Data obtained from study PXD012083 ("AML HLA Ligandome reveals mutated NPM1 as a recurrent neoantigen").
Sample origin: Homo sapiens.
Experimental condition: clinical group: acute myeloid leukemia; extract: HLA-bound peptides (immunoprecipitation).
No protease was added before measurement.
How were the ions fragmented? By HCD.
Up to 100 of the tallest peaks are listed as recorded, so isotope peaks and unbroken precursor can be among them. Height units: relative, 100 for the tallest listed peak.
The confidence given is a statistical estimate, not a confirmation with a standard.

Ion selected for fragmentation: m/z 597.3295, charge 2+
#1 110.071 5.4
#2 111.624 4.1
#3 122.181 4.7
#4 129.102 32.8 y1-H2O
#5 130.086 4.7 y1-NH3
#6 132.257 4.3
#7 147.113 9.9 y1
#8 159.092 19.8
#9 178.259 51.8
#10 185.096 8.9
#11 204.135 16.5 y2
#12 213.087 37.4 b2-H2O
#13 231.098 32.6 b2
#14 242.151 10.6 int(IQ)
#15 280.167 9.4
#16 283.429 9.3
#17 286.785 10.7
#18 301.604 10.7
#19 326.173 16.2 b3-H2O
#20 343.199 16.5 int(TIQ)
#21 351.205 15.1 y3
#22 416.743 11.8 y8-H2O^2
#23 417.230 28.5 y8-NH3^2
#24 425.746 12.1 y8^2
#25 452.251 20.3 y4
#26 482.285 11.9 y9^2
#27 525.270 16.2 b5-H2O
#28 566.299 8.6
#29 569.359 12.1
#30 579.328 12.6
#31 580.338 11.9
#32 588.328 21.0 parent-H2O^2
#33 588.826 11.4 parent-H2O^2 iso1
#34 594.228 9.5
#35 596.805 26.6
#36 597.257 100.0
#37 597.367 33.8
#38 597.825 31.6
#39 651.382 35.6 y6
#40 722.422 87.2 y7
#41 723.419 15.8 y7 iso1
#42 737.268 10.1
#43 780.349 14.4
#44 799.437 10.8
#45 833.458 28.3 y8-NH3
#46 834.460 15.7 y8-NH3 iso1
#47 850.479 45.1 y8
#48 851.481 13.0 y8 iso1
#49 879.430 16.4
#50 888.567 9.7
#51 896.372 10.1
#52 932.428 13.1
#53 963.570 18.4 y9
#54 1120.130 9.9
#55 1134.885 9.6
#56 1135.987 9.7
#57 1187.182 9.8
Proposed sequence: ETIQAAKTFGK
Reliability: secure, 99%
Molecular formula: C53H88N14O17 | Explained intensity: 53% | Bonds covered: 8 of 10 | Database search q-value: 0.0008 | Protein: Cell division cycle 7-related protein kinase (CDC7, O00311) | Location: 435-445 | Precursor neutral mass: 1192.644 Da | Stretches of unproven order: E1-T2, A6-K7